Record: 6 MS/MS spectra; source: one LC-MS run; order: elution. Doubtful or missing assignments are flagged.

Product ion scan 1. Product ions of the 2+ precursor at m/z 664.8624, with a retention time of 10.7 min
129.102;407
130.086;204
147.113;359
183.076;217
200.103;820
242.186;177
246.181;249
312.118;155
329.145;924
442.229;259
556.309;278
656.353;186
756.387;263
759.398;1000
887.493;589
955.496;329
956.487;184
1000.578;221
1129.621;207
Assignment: AQELKGEAQQVK
Certainty: 0.50
Runners-up: AQEIKGEAQQVK (confidence 0.50)
Labelled peaks, assuming the first:
129.102	y1-H2O+
130.086	y1-NH3+
147.113	y1+
183.076	b2-NH3+
200.103	b2+
242.186	internal LK
246.181	y2+
312.118	b3-NH3+
329.145	b3+
442.229	b4+
556.309	y5-NH3+
656.353	precursor-NH3++
756.387	b7+
759.398	y7+
887.493	y8+
1000.578	y9+
1129.621	y10+

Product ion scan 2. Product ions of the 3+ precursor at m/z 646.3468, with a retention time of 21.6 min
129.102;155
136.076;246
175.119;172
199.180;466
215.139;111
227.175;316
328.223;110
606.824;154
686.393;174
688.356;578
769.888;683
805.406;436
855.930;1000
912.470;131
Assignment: LLTAYYTGRPDAAVAAQR
Certainty: 0.90
Labelled peaks:
136.076	Imm-Y
175.119	y1+
199.180	a2+
215.139	internal LT
227.175	b2+
328.223	b3+
606.824	y12++
686.393	y7+
688.356	y13++
769.888	y14++
805.406	y15++
855.930	y16++
912.470	y17++

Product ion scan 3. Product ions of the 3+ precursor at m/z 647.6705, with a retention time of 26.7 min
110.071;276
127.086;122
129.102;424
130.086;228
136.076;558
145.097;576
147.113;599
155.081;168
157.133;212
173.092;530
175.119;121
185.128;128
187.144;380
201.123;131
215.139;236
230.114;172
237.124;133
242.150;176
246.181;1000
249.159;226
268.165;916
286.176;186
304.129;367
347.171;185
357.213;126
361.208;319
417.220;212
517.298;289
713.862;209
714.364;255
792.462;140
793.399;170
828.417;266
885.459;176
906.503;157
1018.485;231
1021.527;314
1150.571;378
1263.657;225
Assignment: ATLAGTYLEDNFKGVDVK
Certainty: 0.99
Labelled peaks:
129.102	y1-H2O+
130.086	y1-NH3+
136.076	Imm-Y
145.097	a2+
147.113	y1+
155.081	b2-H2O+
157.133	internal LA-CO
173.092	b2+
185.128	internal LA
187.144	internal TL-CO
215.139	internal TL
230.114	internal AGT
242.150	internal LAG
246.181	y2+
268.165	b3-H2O+
286.176	b3+
357.213	b4+
361.208	y3+
517.298	y5+
713.862	y12++
714.364	y12++ iso1
792.462	y7+
828.417	y15++
906.503	y8+
1021.527	y9+
1150.571	y10+
1263.657	y11+

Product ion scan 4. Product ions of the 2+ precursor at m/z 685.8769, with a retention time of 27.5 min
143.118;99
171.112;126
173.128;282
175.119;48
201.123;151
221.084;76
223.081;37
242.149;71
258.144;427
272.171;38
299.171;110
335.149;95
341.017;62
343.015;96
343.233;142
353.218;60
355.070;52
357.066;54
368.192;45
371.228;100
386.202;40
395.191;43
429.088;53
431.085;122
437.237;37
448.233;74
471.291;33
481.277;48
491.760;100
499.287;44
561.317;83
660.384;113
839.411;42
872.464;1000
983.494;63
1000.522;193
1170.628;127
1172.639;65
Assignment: SIGLQPDVLIC[Carbamidomethyl]R
Certainty: 0.99
Labelled peaks:
143.118	internal IG-CO
171.112	internal IG
173.128	a2+
175.119	y1+
201.123	b2+
242.149	internal LQ
258.144	b3+
299.171	internal GLQ
335.149	y2+
343.233	a4+
353.218	b4-H2O+
371.228	b4+
448.233	y3+
471.291	a5+
481.277	b5-H2O+
491.760	y8-H2O++
499.287	b5+
561.317	y4+
660.384	y5+
872.464	y7+
983.494	y8-NH3+
1000.522	y8+
1170.628	y10+

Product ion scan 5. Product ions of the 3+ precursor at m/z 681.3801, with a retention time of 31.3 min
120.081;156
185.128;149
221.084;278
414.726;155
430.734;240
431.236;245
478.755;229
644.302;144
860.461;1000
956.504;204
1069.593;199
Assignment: LAKGETLDQLLPEAFAVAR
Certainty: 0.60
Runners-up: LAKGETLDQILPEAFAVAR (confidence 0.25)
Labelled peaks, assuming the first:
120.081	Imm-F
185.128	b2+
414.726	b8++
430.734	y8++
431.236	y8++ iso1
478.755	b9++
860.461	y8+
956.504	b9+
1069.593	b10+

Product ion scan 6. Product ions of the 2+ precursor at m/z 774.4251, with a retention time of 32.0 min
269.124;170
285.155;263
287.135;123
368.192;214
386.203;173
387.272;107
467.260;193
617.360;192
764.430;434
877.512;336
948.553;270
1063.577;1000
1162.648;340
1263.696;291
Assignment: VGQTVDAIFTEVLR
Certainty: 0.99
Labelled peaks:
269.124	internal GQT-H2O
285.155	b3+
287.135	internal GQT
368.192	b4-H2O+
386.203	b4+
387.272	y3+
467.260	b5-H2O+
617.360	y5+
764.430	y6+
877.512	y7+
948.553	y8+
1063.577	y9+
1162.648	y10+
1263.696	y11+

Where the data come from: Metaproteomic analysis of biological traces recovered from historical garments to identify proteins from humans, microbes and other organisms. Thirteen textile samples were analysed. The sample: material: biological traces on historical clothing; extract: SDS-PAGE single band, trypsin digest. The peptides result from digestion with trypsin. The mass spectrometer used for acquisition was Orbitrap Astral.